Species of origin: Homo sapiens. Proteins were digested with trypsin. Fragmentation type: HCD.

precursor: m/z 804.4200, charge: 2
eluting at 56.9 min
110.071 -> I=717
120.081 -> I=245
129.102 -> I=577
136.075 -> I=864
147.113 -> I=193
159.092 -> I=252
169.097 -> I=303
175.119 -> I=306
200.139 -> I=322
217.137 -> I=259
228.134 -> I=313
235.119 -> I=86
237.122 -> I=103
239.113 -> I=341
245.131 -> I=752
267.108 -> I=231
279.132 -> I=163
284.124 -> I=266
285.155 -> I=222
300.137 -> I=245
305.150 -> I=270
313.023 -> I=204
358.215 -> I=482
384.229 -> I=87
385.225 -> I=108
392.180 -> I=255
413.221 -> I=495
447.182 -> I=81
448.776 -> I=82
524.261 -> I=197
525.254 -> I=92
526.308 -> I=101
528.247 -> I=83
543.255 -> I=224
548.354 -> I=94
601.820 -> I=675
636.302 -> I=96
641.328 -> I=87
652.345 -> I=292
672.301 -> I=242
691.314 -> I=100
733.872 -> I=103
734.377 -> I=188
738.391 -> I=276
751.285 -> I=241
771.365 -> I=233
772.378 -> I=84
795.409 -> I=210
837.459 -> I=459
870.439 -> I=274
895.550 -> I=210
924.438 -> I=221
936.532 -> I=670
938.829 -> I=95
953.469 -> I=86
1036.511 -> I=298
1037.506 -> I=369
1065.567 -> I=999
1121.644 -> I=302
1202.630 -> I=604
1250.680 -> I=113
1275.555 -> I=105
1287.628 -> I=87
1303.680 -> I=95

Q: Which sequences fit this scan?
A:
1. [Acetyl]-VYTHEVVTLWYR 90%

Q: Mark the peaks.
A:
175.12: y(1)
524.26: y(3)
738.39: y(5)
837.46: y(6)
936.53: y(7)
1065.57: y(8)
1202.63: y(9)
601.82: y(9)++
1303.68: y(10)
652.35: y(10)++
733.87: y(11)++
305.15: b(2)
543.26: b(4)
672.30: b(5)
771.37: b(6)
870.44: b(7)
525.25: b(4)-H2O
953.47: b(8)-H2O
795.41: parent-H2O++
239.11: internal TH
267.11: internal HE
110.07: Imm-H
136.08: Imm-Y
159.09: Imm-W